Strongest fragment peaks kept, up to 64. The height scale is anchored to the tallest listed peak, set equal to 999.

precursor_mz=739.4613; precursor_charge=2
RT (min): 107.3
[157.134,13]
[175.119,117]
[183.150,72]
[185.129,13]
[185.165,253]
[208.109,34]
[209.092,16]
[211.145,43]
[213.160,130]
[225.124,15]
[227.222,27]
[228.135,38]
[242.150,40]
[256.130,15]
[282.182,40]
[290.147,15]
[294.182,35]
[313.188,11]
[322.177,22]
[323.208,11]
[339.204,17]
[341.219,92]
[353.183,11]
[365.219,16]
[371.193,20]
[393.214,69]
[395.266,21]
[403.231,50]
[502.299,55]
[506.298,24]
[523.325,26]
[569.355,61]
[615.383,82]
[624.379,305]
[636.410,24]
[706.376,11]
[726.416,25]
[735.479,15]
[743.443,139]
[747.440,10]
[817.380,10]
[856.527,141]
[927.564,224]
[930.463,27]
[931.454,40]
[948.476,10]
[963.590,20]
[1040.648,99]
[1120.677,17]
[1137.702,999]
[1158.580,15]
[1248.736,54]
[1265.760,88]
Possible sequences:
* LVQPIALQLVLDR | high
Monoisotopic mass: 1476.9028 Da; Share of listed intensity explained: 88%; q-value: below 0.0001; Precursor neutral mass: 1476.908 Da; Residues whose order the peaks leave open: L1-V2
Identified fragments:
157.134 int IA-CO
175.119 y1
183.150 int PI-CO
185.129 int IA
185.165 a2
211.145 int PI
213.160 b2
228.135 int VQ
242.150 int LQ
282.182 int PIA
290.147 y2
313.188 int ALQ
323.208 b3-H2O
339.204 int QPI
341.219 b3
395.266 int PIAL
403.231 y3
502.299 y4
523.325 int PIALQ
569.355 y10^2
615.383 y5
624.379 y11-H2O^2
636.410 int PIALQL
726.416 y6-NH3
735.479 b7
743.443 y6
856.527 y7
927.564 y8
1040.648 y9
1120.677 y10-NH3
1137.702 y10
1248.736 y11-NH3
1265.760 y11

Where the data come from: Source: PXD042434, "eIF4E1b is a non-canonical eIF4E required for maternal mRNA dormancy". The sample is from Danio rerio. Proteolysis: trypsin. Method used for fragmentation: HCD.